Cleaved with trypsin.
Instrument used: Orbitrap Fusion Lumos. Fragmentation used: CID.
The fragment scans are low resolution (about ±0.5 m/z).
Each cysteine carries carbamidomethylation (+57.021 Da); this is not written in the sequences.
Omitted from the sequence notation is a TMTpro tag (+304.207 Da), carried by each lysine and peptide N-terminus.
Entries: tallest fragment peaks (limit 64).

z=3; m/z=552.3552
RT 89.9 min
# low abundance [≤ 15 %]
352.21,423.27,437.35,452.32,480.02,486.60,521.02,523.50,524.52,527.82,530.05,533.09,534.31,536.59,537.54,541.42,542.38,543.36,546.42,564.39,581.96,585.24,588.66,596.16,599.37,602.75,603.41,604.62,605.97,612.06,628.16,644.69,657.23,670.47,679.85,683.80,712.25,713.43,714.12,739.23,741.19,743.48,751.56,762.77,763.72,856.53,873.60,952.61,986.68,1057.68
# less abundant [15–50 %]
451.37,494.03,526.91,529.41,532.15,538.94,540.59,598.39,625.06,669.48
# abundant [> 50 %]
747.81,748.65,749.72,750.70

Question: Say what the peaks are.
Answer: 451.37 is y1 | 598.39 is y2 | 494.03 is b6++ | 529.41 is b7++ | 669.48 is y3 | 352.21 is b3++ | 602.75 is b8++ | 437.35 is b5++ | 952.61 is y6 | 599.37 is y2 isotope | 670.47 is y3 isotope | 452.32 is y1 isotope | 1057.68 is b7 | 986.68 is b6 | 873.60 is b5

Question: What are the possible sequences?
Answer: RLEGLLAFK
Estimated confidence: 0.99

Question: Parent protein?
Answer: Methylglutaconyl-CoA hydratase, mitochondrial (Auh, F1LU71), residues 297 to 305.

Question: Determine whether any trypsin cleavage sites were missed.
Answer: No cut occurred after R1, so the count is 1.